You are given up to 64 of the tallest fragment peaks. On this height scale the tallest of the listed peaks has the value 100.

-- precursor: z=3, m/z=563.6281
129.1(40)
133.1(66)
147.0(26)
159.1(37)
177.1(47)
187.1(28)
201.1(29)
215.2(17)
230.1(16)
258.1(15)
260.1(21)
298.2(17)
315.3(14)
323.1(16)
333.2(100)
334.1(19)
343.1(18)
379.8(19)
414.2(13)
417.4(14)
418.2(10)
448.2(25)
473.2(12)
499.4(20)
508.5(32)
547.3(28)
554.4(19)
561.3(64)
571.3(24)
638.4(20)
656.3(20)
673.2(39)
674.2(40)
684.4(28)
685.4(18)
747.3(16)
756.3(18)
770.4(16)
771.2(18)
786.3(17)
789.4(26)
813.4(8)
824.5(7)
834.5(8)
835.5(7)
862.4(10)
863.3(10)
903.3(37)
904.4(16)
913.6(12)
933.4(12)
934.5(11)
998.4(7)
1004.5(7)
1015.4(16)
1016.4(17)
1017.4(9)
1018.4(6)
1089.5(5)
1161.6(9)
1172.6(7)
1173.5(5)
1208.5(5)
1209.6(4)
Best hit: MQEKGVINDILDWK
Match confidence: 99%
Modified residues: none
Calculated monoisotopic mass: 1687.8603 Da
Precursor mass error: +1.3 ppm
Explained intensity: 46%
Bonds covered: 10 of 13
Source protein: Acetyl-CoA carboxylase 1 (Acaca, Q5SWU9)
Protein's organism: Mus musculus
Residues the ladder does not order: M1-Q2, E3-K4, G5-V6
Labelled peaks:
y1+ 147.0
y2+ 333.2
y3+ 448.2
y4+ 561.3
y5+ 674.2
y6+ 789.4
y7+ 903.3
y8+ 1016.4
y10+ 1172.6
b2+ 260.1
b6+ 673.2
b7+ 786.3
b9+ 1015.4
b9++ 508.5
y1-H2O+ 129.1
y13-H2O++ 770.4
y5-H2O+ or b6-NH3+ 656.3
imm W 159.1
y7+ iso1 904.4
y8+ iso1 1017.4
y10+ iso1 1173.5

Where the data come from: The proteins had been digested by trypsin. Setup: Orbitrap Fusion, HCD. Fragment m/z values are accurate only to about 0.5.